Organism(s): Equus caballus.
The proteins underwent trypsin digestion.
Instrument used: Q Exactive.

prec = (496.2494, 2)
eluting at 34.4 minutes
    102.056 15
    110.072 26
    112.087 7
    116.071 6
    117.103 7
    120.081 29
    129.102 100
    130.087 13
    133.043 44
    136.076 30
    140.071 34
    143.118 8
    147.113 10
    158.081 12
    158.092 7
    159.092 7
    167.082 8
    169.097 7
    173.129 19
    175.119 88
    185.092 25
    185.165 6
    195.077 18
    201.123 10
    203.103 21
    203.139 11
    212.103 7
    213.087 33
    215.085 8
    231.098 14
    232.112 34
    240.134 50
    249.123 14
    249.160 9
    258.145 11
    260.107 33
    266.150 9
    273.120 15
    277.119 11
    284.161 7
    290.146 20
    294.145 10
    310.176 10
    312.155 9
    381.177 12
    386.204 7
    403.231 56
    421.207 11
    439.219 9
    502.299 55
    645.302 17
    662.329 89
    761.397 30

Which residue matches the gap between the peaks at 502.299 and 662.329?
For a gap of 160.030, the match is cysteine (C) with carbamidomethylation, with residue mass 160.031.

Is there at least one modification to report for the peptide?
Yes, report carbamidomethylation on C4.

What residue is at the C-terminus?
Arginine (R).

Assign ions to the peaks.
175.119 -> y1 +R, 290.146 -> y2 +D, 403.231 -> y3 +L, 502.299 -> y4 +V, 662.329 -> y5 +C[Carbamidomethyl], 761.397 -> y6 +V, 231.098 -> b2 +ET, 158.092 -> y1-NH3, 273.120 -> y2-NH3, 386.204 -> y3-NH3, 645.302 -> y5-NH3, 213.087 -> b2-H2O, 312.155 -> b3-H2O, 102.056 -> a1, 203.103 -> a2, 173.129 -> internal TV-CO, 201.123 -> internal TV, 232.112 -> internal VC[Carbamidomethyl]-CO, 260.107 -> internal VC[Carbamidomethyl], 112.087 -> imm(R-NH3), 133.043 -> imm(C(cam))

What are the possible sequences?
ETVC[Carbamidomethyl]VLDR 99%

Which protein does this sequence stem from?
Uncharacterized protein (LOC100064703, F6RP73), residues 73 to 80.